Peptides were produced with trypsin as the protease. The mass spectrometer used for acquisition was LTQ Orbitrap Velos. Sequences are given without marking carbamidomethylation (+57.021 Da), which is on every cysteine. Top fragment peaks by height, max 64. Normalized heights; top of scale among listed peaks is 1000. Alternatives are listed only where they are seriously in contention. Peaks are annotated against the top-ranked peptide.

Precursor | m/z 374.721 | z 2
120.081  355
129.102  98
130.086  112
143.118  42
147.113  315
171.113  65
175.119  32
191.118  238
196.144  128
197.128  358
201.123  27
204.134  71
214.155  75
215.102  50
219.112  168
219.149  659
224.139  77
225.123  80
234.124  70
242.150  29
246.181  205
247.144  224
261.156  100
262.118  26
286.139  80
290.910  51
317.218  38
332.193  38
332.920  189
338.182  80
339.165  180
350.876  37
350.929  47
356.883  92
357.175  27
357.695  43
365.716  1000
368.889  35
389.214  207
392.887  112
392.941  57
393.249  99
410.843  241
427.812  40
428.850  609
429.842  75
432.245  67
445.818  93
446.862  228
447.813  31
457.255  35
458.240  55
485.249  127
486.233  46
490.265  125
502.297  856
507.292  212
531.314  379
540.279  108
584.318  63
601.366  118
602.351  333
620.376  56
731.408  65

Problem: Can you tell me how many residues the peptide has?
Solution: It has 8 residues.

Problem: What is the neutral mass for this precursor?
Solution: With 1.00728 as the proton mass, (m/z − 1.00728) × 2 = 747.427 Da.

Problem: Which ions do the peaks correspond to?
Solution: 147.113 (y1); 204.134 (y2); 261.156 (y3); 332.193 (y4); 389.214 (y5); 502.297 (y6); 601.366 (y7); 247.144 (b2); 129.102 (y1-H2O); 130.086 (y1-NH3); 584.318 (b7-H2O); 219.149 (a2); 365.716 (p-H2O 2+); 143.118 (internal LG-CO); 171.113 (internal LG); 242.150 (internal LGA); 120.081 (imm F)

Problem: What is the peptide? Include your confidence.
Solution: FVLGAGGK, 99%

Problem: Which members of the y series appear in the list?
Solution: y1, y2, y3, y4, y5, y6 and y7.